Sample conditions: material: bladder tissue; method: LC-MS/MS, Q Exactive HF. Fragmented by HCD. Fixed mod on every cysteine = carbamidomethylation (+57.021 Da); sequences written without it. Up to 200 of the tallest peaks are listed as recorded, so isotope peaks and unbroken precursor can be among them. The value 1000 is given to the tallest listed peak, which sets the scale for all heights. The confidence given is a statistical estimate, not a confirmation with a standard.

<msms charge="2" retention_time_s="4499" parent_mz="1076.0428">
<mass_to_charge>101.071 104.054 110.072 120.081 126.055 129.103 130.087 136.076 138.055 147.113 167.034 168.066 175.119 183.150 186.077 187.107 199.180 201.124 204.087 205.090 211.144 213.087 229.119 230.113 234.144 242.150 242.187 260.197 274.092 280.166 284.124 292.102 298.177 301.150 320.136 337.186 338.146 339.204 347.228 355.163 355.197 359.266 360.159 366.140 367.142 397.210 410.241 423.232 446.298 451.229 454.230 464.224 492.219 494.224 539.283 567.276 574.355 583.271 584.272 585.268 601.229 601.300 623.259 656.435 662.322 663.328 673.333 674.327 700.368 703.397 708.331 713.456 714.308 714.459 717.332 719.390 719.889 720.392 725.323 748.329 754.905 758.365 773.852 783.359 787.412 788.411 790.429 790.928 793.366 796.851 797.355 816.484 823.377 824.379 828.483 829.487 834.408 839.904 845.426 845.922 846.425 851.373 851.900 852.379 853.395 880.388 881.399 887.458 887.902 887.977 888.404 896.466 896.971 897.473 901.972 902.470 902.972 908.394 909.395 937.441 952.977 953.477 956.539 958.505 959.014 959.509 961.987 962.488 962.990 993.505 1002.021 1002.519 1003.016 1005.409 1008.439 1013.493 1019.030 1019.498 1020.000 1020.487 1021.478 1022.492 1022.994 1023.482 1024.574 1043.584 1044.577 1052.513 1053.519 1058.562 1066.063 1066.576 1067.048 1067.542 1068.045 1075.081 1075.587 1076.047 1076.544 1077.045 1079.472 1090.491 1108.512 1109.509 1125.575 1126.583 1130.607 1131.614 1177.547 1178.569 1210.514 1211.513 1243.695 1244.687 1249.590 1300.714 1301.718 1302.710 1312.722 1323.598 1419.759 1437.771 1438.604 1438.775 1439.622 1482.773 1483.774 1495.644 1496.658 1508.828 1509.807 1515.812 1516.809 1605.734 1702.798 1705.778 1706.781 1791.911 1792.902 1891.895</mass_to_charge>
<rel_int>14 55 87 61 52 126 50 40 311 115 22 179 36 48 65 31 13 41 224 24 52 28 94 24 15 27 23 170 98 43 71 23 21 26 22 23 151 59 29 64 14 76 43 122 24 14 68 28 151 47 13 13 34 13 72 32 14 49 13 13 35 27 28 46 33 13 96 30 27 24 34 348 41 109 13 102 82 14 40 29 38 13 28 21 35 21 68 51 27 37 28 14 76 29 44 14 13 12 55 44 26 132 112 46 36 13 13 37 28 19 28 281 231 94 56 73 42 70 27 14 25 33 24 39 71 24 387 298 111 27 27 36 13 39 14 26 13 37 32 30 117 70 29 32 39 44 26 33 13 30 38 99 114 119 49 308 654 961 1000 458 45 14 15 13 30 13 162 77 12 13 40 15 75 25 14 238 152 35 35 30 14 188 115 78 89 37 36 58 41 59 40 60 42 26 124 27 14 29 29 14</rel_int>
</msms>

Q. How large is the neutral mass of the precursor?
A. (m/z − 1.00728) × 2 = 2150.071 Da.

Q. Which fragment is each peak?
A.
- y1 +K, 147.113
- y2 +L, 260.197
- y3 +V, 359.266
- y4 +S, 446.298
- y6 +PL, 656.435
- y7 +G, 713.456
- y8 +D, 828.483
- y9 +Q, 956.539
- y11 +SS, 1130.607
- y12 +I, 1243.695
- y13 +G, 1300.714
- y14 +H, 1437.771
- y14^2, 719.390
- y15^2 +A, 754.905
- y16^2 +A, 790.429
- y18 +PD, 1791.911
- y18^2, 896.466
- y19^2 +M, 961.987
- y20^2 +D, 1019.498
- b2 +ID, 229.119
- b3 +M, 360.159
- b7, 714.308
- b8 +H, 851.373
- b9 +G, 908.394
- b10 +I, 1021.478
- b11 +S, 1108.512
- b13 +SQ, 1323.598
- b15 +DG, 1495.644
- b15^2, 748.329
- b16^2 +P, 796.851
- b17 +L, 1705.778
- b17^2, 853.395
- b19 +SV, 1891.895
- y1-18, 129.103
- y1-17, 130.087
- y2-18, 242.187
- y14-18, 1419.759
- y18-18^2, 887.458
- y19-18^2, 952.977
- y19-17^2, 953.477
- b11-18, 1090.491
- b18-18^2, 887.902
- b19-18^2, 937.441
- a2, 201.124
- a8, 823.377
- precursor^2, 1076.047
- internal PL-28, 183.150
- internal SV, 187.107
- internal PL, 211.144
- internal PD, 213.087
- internal PLS-18, 280.166
- internal PDA, 284.124
- internal PLS, 298.177
- internal PDAA, 355.163
- internal GPLS, 355.197
- internal PDAAH, 492.219
- immonium Q, 101.071
- immonium M, 104.054
- immonium H, 110.072
- y7 M+1, 714.459
- y14^2 M+1, 719.889
- y14^2 M+2, 720.392
- y16^2 M+1, 790.928
- b16^2 M+1, 797.355
- a8 M+1, 824.379
- y8 M+1, 829.487
- b8 M+1, 852.379
- b18-18^2 M+1, 888.404
- y18^2 M+1, 896.971
- y18^2 M+2, 897.473
- b9 M+1, 909.395
- y19^2 M+1, 962.488
- y19^2 M+2, 962.990
- y20^2 M+1, 1020.000
- precursor^2 M+1, 1076.544
- precursor^2 M+2, 1077.045
- b11 M+1, 1109.509
- y11 M+1, 1131.614
- y12 M+1, 1244.687
- y13 M+1, 1301.718
- y13 M+2, 1302.710
- y14 M+1, 1438.775
- b15 M+1, 1496.658
- b17 M+1, 1706.781
- y18 M+1, 1792.902

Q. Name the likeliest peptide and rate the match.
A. IDMPDAAHGISSQDGPLSVLK (secure, 99%)